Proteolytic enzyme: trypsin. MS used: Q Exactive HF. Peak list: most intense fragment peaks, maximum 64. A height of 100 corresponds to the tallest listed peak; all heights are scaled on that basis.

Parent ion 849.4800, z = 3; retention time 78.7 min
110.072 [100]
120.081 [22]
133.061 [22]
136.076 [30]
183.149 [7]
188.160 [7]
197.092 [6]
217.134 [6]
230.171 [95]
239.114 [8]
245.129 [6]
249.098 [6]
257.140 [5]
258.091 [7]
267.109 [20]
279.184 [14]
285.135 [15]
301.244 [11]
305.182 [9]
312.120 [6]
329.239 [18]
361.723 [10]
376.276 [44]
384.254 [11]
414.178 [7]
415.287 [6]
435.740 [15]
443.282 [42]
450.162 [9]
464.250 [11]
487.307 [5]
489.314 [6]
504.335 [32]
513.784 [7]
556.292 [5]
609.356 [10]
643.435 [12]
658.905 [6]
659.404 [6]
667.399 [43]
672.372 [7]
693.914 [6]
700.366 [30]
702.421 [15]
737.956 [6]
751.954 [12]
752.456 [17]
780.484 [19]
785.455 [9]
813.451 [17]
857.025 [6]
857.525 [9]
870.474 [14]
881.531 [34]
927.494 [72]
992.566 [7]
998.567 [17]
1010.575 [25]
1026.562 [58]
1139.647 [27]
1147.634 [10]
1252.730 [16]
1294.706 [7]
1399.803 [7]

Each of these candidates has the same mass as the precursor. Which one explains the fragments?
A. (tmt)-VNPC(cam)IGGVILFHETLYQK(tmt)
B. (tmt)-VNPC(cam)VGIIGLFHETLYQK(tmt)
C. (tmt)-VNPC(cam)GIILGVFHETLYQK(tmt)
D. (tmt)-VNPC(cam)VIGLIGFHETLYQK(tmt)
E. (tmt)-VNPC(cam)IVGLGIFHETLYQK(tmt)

Answer: A ((tmt)-VNPC(cam)IGGVILFHETLYQK(tmt)). The number of matched b and y ions is 18 for A, 14 for B, 14 for C, 13 for D and 15 for E.

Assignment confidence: firm, 99%
Explained peaks: 110.07 immonium H; 120.08 immonium F; 136.08 immonium Y; 230.17 whole tag; 239.11 HE-CO internal; 249.10 HE-H2O internal; 257.14 FH-CO internal; 258.09 PC(cam) internal; 267.11 HE internal; 285.14 FH internal; 301.24 a(1); 329.24 b(1); 376.28 y(1); 414.18 FHE internal; 415.29 a(2); 443.28 b(2); 487.31 y(2)-NH3; 504.34 y(2); 667.40 y(3); 672.37 a(4); 700.37 b(4); 780.48 y(4); 785.46 a(5); 813.45 b(5); 870.47 b(6); 881.53 y(5); 927.49 b(7); 992.57 y(6)-H2O; 998.57 a(8); 1010.58 y(6); 1026.56 b(8); 1139.65 b(9); 1147.63 y(7); 1252.73 b(10); 1294.71 y(8); 1399.80 b(11)